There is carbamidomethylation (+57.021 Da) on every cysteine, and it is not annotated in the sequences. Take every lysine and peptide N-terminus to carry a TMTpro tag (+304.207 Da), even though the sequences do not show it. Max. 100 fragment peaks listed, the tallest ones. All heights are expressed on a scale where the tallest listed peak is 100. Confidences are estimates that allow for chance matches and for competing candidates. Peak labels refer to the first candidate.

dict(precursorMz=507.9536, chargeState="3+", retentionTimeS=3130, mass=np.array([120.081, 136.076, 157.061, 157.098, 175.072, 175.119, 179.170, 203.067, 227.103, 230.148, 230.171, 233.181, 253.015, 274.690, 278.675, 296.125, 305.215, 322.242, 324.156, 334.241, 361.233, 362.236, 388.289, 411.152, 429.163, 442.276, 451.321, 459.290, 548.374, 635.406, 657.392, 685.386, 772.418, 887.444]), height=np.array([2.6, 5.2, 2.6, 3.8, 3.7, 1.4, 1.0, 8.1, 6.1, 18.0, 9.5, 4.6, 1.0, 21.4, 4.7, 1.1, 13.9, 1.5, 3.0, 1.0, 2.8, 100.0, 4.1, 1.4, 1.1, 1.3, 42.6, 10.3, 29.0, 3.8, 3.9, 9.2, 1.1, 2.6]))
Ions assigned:
* 175.072 = internal SD-CO
* 203.067 = internal SD
* 227.103 = internal PE
* 274.690 = y2^2
* 305.215 = intact tag
* 324.156 = internal PPE
* 334.241 = a1
* 362.236 = b1
* 429.163 = internal PESD
* 451.321 = y1
* 459.290 = b2
* 548.374 = y2
* 635.406 = y3
* 657.392 = a4
* 685.386 = b4
* 772.418 = b5
* 887.444 = b6
Peptide: GPPESDSPK
Confidence: 99%
Close rivals: none
Chemical formula: C54[13C]14H110N12[15N]4O22; Matched intensity: 80%; Backbone bonds with an ion: 7 of 8; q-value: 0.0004; Protein match: Ankyrin 1 (Ank1, A0A8I5ZJ94); Location: 1798-1806; Residues the ladder does not order: P3-E4

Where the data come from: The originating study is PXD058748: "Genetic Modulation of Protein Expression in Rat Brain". Sample organism: Rattus norvegicus. Conditions of this sample: material: whole brain. Protein digestion was performed with trypsin. The spectra come from Orbitrap Fusion, and fragmentation was by HCD.